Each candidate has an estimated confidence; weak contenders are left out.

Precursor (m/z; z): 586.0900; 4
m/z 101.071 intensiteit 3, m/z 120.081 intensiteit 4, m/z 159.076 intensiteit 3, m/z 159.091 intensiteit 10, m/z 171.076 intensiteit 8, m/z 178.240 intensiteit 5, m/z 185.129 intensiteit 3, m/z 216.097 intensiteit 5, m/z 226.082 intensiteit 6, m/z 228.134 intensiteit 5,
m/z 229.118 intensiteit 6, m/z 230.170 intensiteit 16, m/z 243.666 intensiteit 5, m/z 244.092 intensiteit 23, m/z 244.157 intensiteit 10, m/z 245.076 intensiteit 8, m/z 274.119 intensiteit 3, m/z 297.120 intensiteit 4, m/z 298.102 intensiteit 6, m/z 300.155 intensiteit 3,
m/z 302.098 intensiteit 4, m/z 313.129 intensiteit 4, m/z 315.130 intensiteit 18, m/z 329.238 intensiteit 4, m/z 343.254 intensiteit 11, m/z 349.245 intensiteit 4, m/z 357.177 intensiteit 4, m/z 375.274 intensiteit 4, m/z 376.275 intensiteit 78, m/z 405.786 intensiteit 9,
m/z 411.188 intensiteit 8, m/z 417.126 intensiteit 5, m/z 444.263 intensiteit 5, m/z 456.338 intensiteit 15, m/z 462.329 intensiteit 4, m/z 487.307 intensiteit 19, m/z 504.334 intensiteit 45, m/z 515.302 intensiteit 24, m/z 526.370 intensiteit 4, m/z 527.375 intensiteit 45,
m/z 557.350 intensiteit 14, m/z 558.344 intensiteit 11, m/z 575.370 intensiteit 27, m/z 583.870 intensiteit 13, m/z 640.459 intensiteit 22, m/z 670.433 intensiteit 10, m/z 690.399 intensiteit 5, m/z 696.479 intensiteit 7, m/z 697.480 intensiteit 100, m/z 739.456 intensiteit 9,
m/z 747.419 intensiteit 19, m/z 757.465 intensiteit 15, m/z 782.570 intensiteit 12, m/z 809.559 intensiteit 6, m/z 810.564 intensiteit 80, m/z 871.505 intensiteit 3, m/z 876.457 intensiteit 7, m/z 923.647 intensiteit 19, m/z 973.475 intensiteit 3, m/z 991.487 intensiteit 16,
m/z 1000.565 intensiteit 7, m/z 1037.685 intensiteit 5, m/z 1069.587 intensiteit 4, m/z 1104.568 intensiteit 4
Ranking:
  (+229.16)-ILAIGLINEALDEGDAQK(+229.16): very high, 99%
Modified residues: a TMT 6/10/11-plex tag on the N-terminus and a TMT 6/10/11-plex tag on K18; Calculated mass: 2340.3306 Da; Mass error: +0.1 ppm; Matched intensity: 77%; Backbone bonds with an ion: 16 of 17; Organism: Felis catus; Precursor neutral mass: 2340.331 Da; Order not shown by the fragments: E9-A10
Fragment ions: y1 at 376.275, y2 at 504.334, y3 at 575.370, y4 at 690.399, y5 at 747.419, y6 at 876.457, y7 at 991.487, y8 at 1104.568, b1 at 343.254, b2 at 456.338, b3 at 527.375, b4 at 640.459, b5 at 697.480, b6 at 810.564, b7 at 923.647, b8 at 1037.685, y2-17 at 487.307, y2-17^2 at 244.157, y3-17 at 558.344, y7-18 at 973.475, a6 at 782.570, int LA at 185.129, int NE-28 at 216.097, int NE-18 at 226.082, int IN at 228.134, int LD at 229.118, int NE at 244.092, int DE at 245.076, int NEA-18 at 297.120, int ALD at 300.155, int DEG at 302.098, int NEA at 315.130, int INE at 357.177, int DEGD at 417.126, immonium Q at 101.071, whole tag at 230.170

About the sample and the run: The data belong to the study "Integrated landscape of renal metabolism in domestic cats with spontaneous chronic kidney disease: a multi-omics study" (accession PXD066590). Sample: Felis catus. Sample details: material: kidney medulla. Proteolytic enzyme: trypsin. Instrument for these spectra: Orbitrap Fusion Lumos.